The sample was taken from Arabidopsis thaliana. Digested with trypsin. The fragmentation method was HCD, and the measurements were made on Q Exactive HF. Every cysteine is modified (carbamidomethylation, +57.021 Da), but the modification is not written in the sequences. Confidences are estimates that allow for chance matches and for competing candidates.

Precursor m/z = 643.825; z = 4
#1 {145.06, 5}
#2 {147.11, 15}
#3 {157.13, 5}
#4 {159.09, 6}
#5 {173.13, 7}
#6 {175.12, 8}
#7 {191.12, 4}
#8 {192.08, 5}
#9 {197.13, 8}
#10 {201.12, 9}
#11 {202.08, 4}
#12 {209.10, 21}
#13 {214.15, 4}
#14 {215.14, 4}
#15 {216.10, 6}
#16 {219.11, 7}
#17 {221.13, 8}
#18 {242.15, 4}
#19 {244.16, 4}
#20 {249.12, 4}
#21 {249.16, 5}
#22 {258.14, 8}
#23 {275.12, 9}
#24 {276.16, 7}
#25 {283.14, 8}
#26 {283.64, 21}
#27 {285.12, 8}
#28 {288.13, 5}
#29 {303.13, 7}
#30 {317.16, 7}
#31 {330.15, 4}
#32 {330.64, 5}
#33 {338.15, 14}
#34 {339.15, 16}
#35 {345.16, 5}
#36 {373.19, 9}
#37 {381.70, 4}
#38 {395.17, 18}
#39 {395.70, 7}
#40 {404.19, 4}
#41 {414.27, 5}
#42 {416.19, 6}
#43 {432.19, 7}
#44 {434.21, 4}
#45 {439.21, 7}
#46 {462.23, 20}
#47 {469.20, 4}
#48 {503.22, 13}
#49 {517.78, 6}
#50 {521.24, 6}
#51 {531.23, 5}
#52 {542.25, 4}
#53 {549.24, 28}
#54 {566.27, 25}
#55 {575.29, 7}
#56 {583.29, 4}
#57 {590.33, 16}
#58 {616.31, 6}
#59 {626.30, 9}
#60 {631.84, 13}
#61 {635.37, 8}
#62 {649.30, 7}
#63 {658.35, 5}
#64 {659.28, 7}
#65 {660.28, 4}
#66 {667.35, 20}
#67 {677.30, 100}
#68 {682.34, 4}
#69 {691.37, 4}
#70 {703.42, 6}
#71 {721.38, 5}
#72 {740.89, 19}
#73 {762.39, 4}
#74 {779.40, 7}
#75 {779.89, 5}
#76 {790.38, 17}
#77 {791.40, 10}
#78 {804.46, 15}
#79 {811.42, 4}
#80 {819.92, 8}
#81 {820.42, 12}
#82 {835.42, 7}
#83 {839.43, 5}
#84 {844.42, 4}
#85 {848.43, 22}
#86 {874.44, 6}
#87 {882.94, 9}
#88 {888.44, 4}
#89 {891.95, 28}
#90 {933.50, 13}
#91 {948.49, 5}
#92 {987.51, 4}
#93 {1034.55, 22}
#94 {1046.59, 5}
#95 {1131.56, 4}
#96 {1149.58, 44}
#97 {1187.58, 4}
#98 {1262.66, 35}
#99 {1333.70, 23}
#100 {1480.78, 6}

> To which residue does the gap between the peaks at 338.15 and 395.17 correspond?
The residue matching the gap of 57.02 is glycine (G), residue mass 57.02.

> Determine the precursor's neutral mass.
Take the m/z, subtract 1.00728, multiply what remains by 4, and you get 2571.271 Da.

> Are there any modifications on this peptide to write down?
No modification to report.

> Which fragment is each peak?
y1 = 147.11, y2 = 276.16, y3 = 462.23, y4 = 590.33, y5 = 703.42, y6 = 804.46, y7 = 933.50, y8 = 1034.55, y8(2+) = 517.78, y9 = 1149.58, y9(2+) = 575.29, y10 = 1262.66, y10(2+) = 631.84, y11 = 1333.70, y11(2+) = 667.35, y12 = 1480.78, y12(2+) = 740.89, y14(2+) = 819.92, y15(2+) = 848.43, y16(2+) = 891.95, y17(2+) = 948.49, b2 = 209.10, b3 = 338.15, b4 = 395.17, b6 = 549.24, b6(2+) = 275.12, b7 = 677.30, b7(2+) = 339.15, b8 = 790.38, b8(2+) = 395.70, b9(2+) = 439.21, y2-H2O = 258.14, y9-H2O = 1131.56, y11-H2O(2+) = 658.35, y14-NH3(2+) = 811.42, y15-H2O(2+) = 839.43, y16-H2O(2+) = 882.94, b6-H2O = 531.23, b7-NH3 = 660.28, b7-H2O(2+) = 330.15, b7-NH3(2+) = 330.64, a7 = 649.30, a8 = 762.39, int SG = 145.06, int LS-CO = 173.13, int FA-CO = 191.12, int TL-H2O = 197.13, int LS = 201.12, int SGG = 202.08, int QL-CO = 214.15, int TL = 215.14, int GGT = 216.10, int FA = 219.11, int TF-CO = 221.13, int QL = 242.15, int TF = 249.12, int PGQ = 283.14, int SGGT = 303.13, imm W = 159.09, y14(2+)+i = 820.42

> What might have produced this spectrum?
* AHEGPGQLSGGTFALDTETLKWEK (99%)

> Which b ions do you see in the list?
b2, b3, b4, b6, b7, b8 and b9.

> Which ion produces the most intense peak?
At m/z 677.30: b7, corresponding to the first 7 residues (AHEGPGQ), charge 1+.

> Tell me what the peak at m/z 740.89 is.
The peak at m/z 740.89 belongs to y12(2+), i.e. the last 12 residues (FALDTETLKWEK), charge 2+.